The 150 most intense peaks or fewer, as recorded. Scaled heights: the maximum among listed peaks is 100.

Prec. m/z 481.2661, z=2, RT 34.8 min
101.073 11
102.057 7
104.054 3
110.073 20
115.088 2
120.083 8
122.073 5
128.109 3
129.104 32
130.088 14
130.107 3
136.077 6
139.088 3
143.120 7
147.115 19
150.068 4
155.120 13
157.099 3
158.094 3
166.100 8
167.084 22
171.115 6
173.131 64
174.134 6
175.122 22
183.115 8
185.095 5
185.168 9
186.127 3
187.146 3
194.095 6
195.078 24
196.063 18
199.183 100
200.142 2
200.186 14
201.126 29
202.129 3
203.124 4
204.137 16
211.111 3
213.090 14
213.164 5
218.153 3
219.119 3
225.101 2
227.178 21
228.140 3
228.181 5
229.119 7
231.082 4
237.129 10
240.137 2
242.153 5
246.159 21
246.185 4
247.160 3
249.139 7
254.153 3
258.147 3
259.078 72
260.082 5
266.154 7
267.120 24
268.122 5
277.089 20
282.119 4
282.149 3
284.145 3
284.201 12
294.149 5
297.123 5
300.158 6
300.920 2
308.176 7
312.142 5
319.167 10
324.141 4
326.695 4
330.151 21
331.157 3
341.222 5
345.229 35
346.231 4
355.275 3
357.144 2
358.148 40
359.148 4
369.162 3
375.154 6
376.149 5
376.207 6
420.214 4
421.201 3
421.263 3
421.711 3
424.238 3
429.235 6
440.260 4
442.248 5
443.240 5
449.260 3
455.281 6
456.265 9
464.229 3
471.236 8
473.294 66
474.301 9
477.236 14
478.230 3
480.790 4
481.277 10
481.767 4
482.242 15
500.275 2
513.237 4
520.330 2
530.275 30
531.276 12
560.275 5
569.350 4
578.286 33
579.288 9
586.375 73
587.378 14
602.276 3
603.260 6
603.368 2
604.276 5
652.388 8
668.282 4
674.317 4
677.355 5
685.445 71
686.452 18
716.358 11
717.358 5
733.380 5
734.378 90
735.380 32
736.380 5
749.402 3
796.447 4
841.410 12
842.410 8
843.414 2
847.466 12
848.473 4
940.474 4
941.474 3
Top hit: EM[Oxidation]VLQVAR (confident)
Modifications: oxidation on M2
Error: +11.8 ppm
Cleavages seen: 6 of 7
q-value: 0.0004
Neutral mass: 960.518 Da
Stretches of unproven order: E1-M2
Peaks accounted for: y5 (586.375) | b2-H2O (259.078) | y6 (685.445) | y4 (473.294) | b3-H2O (358.148) | y3 (345.229) | y1 (175.122) | y2 (246.159) | b2 (277.089) | y6 isotope (686.452) | b2-CH4SO (213.090) | y5 isotope (587.378) | imm Q (101.073) | y4 isotope (474.301) | y4-NH3 (456.265) | b4-H2O (471.236) | a1 (102.057) | y4-H2O (455.281) | b2-H2O isotope (260.082) | VLQ internal (341.222) | b3-H2O isotope (359.148) | y3 isotope (346.231) | y5-NH3 (569.350) | imm M (104.054) | y2 isotope (247.160) | y1-NH3 (158.094)

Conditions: Proteins were digested with trypsin. Recorded with HCD fragmentation (instrument: Q Exactive HF-X).